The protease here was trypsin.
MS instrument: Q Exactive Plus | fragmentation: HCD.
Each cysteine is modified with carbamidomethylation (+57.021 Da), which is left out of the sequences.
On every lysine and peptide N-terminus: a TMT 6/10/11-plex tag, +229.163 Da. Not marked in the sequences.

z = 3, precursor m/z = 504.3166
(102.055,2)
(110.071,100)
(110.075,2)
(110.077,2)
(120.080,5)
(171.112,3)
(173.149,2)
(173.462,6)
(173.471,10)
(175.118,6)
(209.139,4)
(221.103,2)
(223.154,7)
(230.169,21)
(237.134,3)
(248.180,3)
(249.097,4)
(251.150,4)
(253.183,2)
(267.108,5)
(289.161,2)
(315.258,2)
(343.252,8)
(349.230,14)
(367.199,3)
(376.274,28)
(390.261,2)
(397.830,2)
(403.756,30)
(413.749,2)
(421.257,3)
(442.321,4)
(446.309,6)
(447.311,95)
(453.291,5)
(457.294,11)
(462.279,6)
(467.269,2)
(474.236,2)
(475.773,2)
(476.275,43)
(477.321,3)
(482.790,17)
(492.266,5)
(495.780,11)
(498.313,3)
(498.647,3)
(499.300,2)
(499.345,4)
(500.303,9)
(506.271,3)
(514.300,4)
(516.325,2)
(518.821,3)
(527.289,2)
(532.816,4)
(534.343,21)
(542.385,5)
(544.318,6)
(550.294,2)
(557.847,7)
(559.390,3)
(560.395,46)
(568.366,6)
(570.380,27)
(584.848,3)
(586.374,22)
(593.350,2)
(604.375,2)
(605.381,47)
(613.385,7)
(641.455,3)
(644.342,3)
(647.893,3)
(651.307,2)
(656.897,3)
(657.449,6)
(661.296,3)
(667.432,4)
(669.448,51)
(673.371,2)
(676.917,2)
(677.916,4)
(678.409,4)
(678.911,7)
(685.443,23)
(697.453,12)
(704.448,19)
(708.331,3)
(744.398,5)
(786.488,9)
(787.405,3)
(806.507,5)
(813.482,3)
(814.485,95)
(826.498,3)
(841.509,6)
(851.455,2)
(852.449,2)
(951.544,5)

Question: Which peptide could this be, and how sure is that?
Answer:
#1 IVGSVEHIAK (0.99)

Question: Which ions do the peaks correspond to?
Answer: 102.055: imm. E, 110.071: imm. H, 223.154: int(HI-CO), 230.169: tag ion, 249.097: int(EH-H2O), 251.150: int(HI), 267.108: int(EH), 315.258: a1, 343.252: b1, 349.230: y4++, 376.274: y1, 413.749: y5++, 442.321: b2, 447.311: y2, 467.269: b7-H2O++, 476.275: b7++, 498.313: precursor-H2O+++, 498.647: precursor-H2O+++ isotope, 499.345: b3, 532.816: b8++, 542.385: y3-H2O, 560.395: y3, 568.366: b4-H2O, 584.848: y9++, 586.374: b4, 657.449: a5, 667.432: b5-H2O, 685.443: b5, 697.453: y4, 786.488: a6, 814.485: b6, 826.498: y5, 951.544: b7
Probably mixed in: LNIVHVAGTK (3+), giving 457.294: b2, 477.321: y2, 534.343: y3, 570.380: b3, 605.381: y4, 669.448: b4, 704.448: y5, 806.507: b5, 841.509: y6